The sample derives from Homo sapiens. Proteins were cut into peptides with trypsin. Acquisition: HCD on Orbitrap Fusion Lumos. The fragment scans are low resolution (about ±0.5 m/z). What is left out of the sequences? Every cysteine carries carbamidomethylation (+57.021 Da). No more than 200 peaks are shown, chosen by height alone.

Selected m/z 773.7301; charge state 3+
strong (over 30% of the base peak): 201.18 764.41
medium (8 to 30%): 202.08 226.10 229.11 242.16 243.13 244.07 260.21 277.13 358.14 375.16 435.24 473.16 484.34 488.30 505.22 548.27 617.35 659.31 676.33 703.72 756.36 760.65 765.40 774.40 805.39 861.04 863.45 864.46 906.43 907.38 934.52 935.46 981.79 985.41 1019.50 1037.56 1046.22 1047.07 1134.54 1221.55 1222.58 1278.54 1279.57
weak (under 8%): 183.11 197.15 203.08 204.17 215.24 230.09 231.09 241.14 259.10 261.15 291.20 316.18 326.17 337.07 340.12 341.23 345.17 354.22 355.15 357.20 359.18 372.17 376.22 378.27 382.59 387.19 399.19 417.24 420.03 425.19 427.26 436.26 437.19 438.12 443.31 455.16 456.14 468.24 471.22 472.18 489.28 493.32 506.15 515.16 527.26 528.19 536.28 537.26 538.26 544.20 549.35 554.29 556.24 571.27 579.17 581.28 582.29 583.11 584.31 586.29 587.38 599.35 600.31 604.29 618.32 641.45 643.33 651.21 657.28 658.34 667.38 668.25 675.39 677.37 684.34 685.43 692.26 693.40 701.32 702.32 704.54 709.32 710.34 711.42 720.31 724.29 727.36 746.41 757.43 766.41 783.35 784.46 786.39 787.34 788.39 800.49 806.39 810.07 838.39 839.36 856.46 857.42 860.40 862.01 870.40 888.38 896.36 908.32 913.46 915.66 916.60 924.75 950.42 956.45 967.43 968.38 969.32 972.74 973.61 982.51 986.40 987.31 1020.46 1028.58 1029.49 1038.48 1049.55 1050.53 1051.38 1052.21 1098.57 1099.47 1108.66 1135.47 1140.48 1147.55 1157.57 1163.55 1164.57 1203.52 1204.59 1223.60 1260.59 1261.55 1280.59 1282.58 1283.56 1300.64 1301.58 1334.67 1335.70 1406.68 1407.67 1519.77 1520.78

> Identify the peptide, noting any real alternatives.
{"DIENQTVLKDNDAVFEIDIK": "99%"}

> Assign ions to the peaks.
a2 201.18; y6 764.41; y2 260.21; y18++ 1046.22; b2 229.11; y6 13C 765.40; y7 863.45; y17++ 981.79; y5 617.35; y11 1278.54; b3 358.14; y4 488.30; y8 934.52; y3 375.16; y2-NH3 243.13; y13++ 760.65; y7 13C 864.46; y11 13C 1279.57; y12++ 703.72; y2-H2O 242.16; y8 13C 935.46; b4 472.18; y12 1406.68; y5 13C 618.32; y13 1519.77; y9 1049.55; y10 1163.55; y13 13C 1520.78; y12 13C 1407.67; y4 13C 489.28; y10 13C 1164.57; y9 13C 1050.53; b6 701.32; b8 913.46

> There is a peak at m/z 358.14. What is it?
m/z 358.14 represents b3, namely the first 3 residues (DIE), charge 1+.